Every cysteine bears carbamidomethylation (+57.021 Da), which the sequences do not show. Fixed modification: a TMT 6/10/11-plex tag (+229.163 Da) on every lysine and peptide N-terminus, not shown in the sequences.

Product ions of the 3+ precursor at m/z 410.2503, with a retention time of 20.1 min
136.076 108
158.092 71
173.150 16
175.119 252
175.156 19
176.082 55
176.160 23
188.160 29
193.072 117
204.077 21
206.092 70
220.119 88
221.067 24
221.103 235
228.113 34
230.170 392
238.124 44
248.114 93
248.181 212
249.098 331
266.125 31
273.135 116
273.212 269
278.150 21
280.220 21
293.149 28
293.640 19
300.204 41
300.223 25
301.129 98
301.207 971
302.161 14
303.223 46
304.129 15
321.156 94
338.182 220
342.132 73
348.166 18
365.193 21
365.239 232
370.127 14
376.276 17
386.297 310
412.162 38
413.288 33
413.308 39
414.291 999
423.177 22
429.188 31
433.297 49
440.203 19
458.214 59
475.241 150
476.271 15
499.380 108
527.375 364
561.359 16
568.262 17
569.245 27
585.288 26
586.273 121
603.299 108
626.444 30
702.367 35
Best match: ALLVQHYR (99%)
Mods: only the fixed ones | Cleavages seen: 7 of 7 | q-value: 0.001
Assignments: y1 +R 175.119, y2 +Y 338.182, y3 +H 475.241, y3++ 238.124, y4 +Q 603.299, y5 +V 702.367, b1 +A 301.207, b2 +L 414.291, b3 +L 527.375, b4 +V 626.444, y1-NH3 158.092, y2-NH3 321.156, y3-NH3 458.214, y4-H2O 585.288, y4-NH3 586.273, y4-NH3++ 293.640, a1 273.212, a2 386.297, a3 499.380, int QH 266.125, int HY-CO 273.135, int HY 301.129, int VQH 365.193, int QHY 429.188, imm. Y 136.076, cleaved tag 230.170

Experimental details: organism=Rattus norvegicus. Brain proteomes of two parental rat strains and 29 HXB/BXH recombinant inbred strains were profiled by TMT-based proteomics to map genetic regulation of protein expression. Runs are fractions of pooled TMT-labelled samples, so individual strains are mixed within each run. Sample conditions: material: whole brain. Digest: trypsin. Spectra were recorded on Orbitrap Fusion using HCD fragmentation.